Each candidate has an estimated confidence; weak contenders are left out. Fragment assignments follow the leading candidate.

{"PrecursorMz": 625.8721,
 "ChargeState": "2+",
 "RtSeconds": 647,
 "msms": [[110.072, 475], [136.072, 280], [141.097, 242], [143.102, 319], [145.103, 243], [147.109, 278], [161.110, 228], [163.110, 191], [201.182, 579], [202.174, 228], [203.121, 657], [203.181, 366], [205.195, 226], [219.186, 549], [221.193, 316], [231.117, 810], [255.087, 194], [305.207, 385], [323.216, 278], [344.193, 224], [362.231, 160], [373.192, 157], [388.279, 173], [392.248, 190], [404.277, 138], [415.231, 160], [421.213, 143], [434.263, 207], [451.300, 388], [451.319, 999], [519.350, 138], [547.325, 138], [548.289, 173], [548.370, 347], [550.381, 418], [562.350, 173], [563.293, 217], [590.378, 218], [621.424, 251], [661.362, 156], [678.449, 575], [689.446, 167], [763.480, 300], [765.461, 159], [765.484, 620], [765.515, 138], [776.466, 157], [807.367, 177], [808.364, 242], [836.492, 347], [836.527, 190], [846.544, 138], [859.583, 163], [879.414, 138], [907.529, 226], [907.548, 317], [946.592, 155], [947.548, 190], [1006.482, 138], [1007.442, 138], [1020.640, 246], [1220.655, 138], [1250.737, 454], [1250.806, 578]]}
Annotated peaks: [(451.32, "y1 +K[iTRAQ8plex]"), (550.38, "y2 +V"), (621.42, "y3 +A"), (678.45, "y4 +G"), (765.48, "y5 +S"), (836.53, "y6 +A"), (907.55, "y7 +A"), (1020.64, "y8 +I"), (231.12, "b2 +MV"), (415.23, "b4 +IA"), (203.12, "a2")]
Top hit: MVIAASGAVK[iTRAQ8plex]
P(correct): 99%
PTMs: an iTRAQ 8-plex tag on K10; Share of listed intensity explained: 29%; Bond coverage: 8 of 9; Stretches of unproven order: M1-V2

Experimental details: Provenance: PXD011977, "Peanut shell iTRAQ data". Species of origin: Arachis hypogaea. Experimental condition: run type: fraction series; material: shell; extract: high-pH reversed-phase peptide fraction; itraq channels: mixed treatment conditions. The enzyme used for digestion was trypsin. Instrument used: TripleTOF 5600.